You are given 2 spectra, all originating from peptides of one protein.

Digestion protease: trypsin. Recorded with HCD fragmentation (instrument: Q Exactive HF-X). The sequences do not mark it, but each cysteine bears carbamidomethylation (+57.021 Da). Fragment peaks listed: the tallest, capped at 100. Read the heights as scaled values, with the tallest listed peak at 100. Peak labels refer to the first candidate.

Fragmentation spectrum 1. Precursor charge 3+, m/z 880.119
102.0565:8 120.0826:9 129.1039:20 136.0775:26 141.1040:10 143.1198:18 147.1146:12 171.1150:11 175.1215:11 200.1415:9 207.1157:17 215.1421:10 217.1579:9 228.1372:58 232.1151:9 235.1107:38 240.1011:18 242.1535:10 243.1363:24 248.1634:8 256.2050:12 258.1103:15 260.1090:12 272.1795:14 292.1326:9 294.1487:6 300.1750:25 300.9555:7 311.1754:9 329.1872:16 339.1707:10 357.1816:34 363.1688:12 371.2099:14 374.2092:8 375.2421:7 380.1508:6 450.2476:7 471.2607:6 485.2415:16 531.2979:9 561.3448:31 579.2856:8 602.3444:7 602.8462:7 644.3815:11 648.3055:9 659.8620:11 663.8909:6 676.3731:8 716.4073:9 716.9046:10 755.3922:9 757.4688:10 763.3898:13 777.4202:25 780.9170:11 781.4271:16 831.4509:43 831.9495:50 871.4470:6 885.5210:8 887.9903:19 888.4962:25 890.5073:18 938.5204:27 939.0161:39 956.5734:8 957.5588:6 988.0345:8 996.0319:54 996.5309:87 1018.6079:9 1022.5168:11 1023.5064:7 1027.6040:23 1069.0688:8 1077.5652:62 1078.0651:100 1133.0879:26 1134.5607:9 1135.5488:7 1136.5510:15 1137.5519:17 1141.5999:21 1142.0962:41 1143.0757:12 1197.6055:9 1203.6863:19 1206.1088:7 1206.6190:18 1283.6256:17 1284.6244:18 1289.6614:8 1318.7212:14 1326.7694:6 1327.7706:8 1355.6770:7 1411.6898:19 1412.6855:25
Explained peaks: imm(E) at 102.0565; imm(Y) at 136.0775; y1 at 175.1215; a3 at 200.1415; b3 at 228.1372; a4 at 329.1872; b4-H2O at 339.1707; b4 at 357.1816; y3 at 375.2421; internal-YDT at 380.1508; b5 at 485.2415; y5 at 561.3448; y11++ at 602.3444; y11++ iso1 at 602.8462; b6 at 648.3055; y12++ at 659.8620; y6 at 676.3731; y13++ at 716.4073; y13++ iso1 at 716.9046; y7 at 777.4202; y14++ at 780.9170; y15++ at 831.4509; y15++ iso1 at 831.9495; y16++ at 887.9903; y16++ iso1 at 888.4962; y8 at 890.5073; y17++ at 938.5204; y17++ iso1 at 939.0161; y18++ at 996.0319; y18++ iso1 at 996.5309; y9 at 1018.6079; y19++ at 1077.5652; y19++ iso1 at 1078.0651; y20-NH3++ at 1133.0879; y20++ at 1141.5999; y20++ iso1 at 1142.0962; y21-NH3++ at 1197.6055; y11 at 1203.6863; y21++ at 1206.1088; y21++ iso1 at 1206.6190; y12 at 1318.7212
Ranking: {"GGLEQYDTITEIDGQKITDSVSLR": 0.90}

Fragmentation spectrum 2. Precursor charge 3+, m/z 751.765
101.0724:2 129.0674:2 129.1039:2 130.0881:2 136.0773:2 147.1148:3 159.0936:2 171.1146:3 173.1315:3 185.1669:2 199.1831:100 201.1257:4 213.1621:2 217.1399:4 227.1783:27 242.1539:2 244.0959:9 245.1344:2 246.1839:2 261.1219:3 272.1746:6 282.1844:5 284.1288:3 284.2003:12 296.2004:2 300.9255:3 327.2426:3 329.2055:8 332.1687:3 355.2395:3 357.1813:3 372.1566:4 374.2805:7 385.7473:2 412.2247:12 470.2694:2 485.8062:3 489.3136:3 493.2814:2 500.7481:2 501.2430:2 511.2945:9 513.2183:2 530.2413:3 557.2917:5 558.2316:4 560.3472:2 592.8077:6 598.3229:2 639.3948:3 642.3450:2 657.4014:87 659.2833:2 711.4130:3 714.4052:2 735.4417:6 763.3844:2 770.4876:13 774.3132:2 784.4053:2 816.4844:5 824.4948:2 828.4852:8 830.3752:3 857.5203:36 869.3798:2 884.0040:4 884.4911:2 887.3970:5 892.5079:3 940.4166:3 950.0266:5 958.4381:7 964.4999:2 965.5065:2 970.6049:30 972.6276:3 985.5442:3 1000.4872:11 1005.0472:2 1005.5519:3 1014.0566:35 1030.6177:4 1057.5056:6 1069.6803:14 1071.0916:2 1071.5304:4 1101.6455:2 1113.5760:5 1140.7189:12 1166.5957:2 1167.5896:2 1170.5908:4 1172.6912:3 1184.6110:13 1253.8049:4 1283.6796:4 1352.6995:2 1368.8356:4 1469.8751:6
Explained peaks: imm(Q) at 101.0724; internal-GA at 129.0674; y1-H2O at 129.1039; y1-NH3 at 130.0881; y1 at 147.1148; imm(W) at 159.0936; internal-IG at 171.1146; internal-LS-CO at 173.1315; internal-VL-CO at 185.1669; a2 at 199.1831; internal-LS at 201.1257; internal-VL at 213.1621; b2 at 227.1783; internal-IGA at 242.1539; internal-DQ at 244.0959; y2 at 246.1839; internal-IPA at 282.1844; internal-PAD at 284.1288; b3 at 284.2003; a4 at 327.2426; y6++ at 329.2055; b4 at 355.2395; internal-IGAD at 357.1813; internal-GADQ at 372.1566; y3 at 374.2805; y7++ at 385.7473; internal-PADK at 412.2247; b5 at 470.2694; y9++ at 485.8062; y4 at 489.3136; internal-PADKV at 511.2945; y5 at 560.3472; b6 at 598.3229; y6-H2O at 639.3948; y6 at 657.4014; y14++ at 735.4417; y7 at 770.4876; b7 at 784.4053; y15++ at 828.4852; y8 at 857.5203; y16-NH3++ at 884.0040; y16++ at 892.5079; y17++ at 950.0266; y9 at 970.6049; y18++ at 985.5442; b9 at 1000.4872; y19-H2O++ at 1005.0472; y19-NH3++ at 1005.5519; y19++ at 1014.0566; y10 at 1069.6803; b10 at 1113.5760; y11 at 1140.7189; b11-H2O at 1166.5957; b11-NH3 at 1167.5896; b11 at 1184.6110; y12 at 1253.8049; b12 at 1283.6796; y13 at 1368.8356; y14 at 1469.8751
Ranking: {"LIGADQWTDLAVLSIPADKVK": 0.99}
Likely interfering peptide: AIM[Oxidation]AATLGNLFIPR/2 at m/z 752.43, with y2 at 272.1746; b3 at 332.1687; y7 at 816.4844; y9 at 1030.6177; y11 at 1172.6912

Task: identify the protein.
Trypsin-like peptidase domain-containing protein (RAK27_14345, A0AAW9KCJ5, Carnobacterium maltaromaticum).

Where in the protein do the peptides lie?
LIGADQWTDLAVLSIPADKVK (277-297), GGLEQYDTITEIDGQKITDSVSLR (466-489).

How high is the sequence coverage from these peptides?
They cover 45 of 524 residues (9%).